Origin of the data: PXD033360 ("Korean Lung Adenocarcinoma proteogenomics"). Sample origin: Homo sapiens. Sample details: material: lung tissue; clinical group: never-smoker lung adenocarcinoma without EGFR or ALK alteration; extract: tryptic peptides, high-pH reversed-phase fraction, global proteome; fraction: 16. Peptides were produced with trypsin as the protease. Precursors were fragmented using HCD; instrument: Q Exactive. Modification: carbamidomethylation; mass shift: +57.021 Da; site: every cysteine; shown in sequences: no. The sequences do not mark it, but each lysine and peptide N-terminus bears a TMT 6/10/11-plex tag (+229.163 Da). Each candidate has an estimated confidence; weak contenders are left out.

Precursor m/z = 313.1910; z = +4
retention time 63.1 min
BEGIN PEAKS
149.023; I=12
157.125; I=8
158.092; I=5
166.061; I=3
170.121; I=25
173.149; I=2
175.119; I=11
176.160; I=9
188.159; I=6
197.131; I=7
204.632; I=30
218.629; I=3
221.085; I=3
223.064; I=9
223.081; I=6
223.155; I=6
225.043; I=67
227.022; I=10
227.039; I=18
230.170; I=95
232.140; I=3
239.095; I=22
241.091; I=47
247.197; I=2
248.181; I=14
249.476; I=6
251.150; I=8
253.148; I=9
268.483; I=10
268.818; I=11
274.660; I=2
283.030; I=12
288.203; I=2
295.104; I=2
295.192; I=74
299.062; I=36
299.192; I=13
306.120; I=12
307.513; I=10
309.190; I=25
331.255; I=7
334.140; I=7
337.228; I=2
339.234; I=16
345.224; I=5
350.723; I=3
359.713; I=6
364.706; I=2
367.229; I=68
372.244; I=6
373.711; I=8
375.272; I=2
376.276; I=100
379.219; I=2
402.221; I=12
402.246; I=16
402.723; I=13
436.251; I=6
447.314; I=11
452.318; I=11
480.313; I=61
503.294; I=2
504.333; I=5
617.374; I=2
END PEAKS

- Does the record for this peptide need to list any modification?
  Nope.

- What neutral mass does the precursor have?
  1248.735 Da, which is the difference m/z − 1.00728 multiplied by 4.

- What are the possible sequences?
  #1 HLHEGAK (secure, 99%)

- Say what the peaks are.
  376.28	y1
447.31	y2
504.33	y3
367.23	b1
480.31	b2
617.37	b3
309.19	b3++
373.71	b4++
249.48	b4+++
402.22	b5++
268.48	b5+++
364.71	b4-H2O++
339.23	a1
452.32	a2
230.17	intact tag